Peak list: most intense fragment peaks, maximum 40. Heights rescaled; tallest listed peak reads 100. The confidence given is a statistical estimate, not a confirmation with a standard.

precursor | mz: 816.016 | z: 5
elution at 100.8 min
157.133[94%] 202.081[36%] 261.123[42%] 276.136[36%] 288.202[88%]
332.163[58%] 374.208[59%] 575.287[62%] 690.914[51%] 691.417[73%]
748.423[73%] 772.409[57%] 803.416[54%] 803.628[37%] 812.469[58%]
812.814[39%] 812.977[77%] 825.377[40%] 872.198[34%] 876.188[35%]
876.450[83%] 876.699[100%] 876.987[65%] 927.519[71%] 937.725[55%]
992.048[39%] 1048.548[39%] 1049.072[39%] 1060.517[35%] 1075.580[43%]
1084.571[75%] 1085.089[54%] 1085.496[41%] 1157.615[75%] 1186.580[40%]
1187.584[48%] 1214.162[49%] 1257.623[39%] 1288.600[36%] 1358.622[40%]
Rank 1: AIM(ox)KDPDDHTVC(cam)HLLFANQTEKDILLRPELEELR (prob. 90%)
Formula: C177H287N49O57S2 | Share of listed intensity explained: 45% | From protein: NADH-cytochrome b5 reductase 3 (CYB5R3, P00387) | Protein positions: 193-226 | Precursor neutral mass: 4075.044 Da | Residues the ladder does not order: A1-M3, K4-D5, P6-L14, F16-Q19, I24-E32, L33-R34
Peak labels: a2+ at 157.133 | y2+ at 288.202 | y13++ iso1 at 812.977 | y19++ at 1157.615 | y12++ at 748.423 | y11++ iso1 at 691.417 | y15++ at 927.519 | y14++ at 876.987 | b5+ at 575.287 | y13++ at 812.469 | b3+ at 332.163 | y11++ at 690.914 | y20++ at 1214.162 | y18-NH3++ at 1075.580 | b14++ at 825.377

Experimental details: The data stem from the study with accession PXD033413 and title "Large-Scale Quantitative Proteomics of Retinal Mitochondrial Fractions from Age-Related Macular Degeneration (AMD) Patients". Sample organism: Homo sapiens. The sample: material: retinal pigment epithelium, organelle-enriched fraction; clinical group: no AMD (Minnesota Grading System stage 1). The digestion used trypsin. The measurements were made on Orbitrap Fusion Lumos.